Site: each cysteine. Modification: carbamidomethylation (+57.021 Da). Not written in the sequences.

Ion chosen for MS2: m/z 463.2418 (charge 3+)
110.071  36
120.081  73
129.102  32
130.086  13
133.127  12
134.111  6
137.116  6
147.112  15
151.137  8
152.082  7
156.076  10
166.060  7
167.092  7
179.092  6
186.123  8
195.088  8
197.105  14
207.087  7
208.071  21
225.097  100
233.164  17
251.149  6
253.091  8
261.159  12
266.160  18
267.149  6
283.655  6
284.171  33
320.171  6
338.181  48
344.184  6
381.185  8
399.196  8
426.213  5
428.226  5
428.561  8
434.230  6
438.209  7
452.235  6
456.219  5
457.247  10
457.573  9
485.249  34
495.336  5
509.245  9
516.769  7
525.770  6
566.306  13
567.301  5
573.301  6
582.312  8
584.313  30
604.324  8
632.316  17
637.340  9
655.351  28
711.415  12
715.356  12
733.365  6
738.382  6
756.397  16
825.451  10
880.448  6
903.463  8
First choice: SHLFFTAGKDHK
Confidence: very high, 99%
Also possible: -
Modifications: none | Molecular formula: C64H94N18O17 | Precursor mass error: -0.6 ppm | Matched intensity: 78%
Interpreted peaks: immonium H at 110.07 | immonium F at 120.08 | y1-H2O at 129.10 | y1-NH3 at 130.09 | y1 at 147.11 | int. GK at 186.12 | a2 at 197.11 | b2-H2O at 207.09 | b2 at 225.10 | int. LF-CO at 233.16 | int. HL at 251.15 | int. DH at 253.09 | int. LF at 261.16 | y2-H2O at 266.16 | y5-H2O²⁺ at 283.66 | y2 at 284.17 | b3-H2O at 320.17 | b3 at 338.18 | y3-H2O at 381.19 | y3 at 399.20 | y11³⁺ at 434.23 | int. GKDH at 438.21 | y8²⁺ at 452.24 | b4 at 485.25 | y9-H2O²⁺ at 516.77 | y9²⁺ at 525.77 | y5-H2O at 566.31 | y10-H2O²⁺ at 573.30 | y10²⁺ at 582.31 | y5 at 584.31 | a5 at 604.32 | b5 at 632.32 | y6-H2O at 637.34 | y6 at 655.35 | b6-H2O at 715.36 | b6 at 733.37 | y7-H2O at 738.38 | y7 at 756.40 | y8 at 903.46

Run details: Taxon: Homo sapiens. Conditions of this sample: extract: whole proteome; method: triplex SILAC (light/medium/heavy), basic reversed-phase fractionation, Q Exactive; silac mix: light lenalidomide 1 uM, medium lenalidomide 10 uM, heavy DMSO; fraction: 12. Enzyme: trypsin. The peptide ions were fragmented by HCD.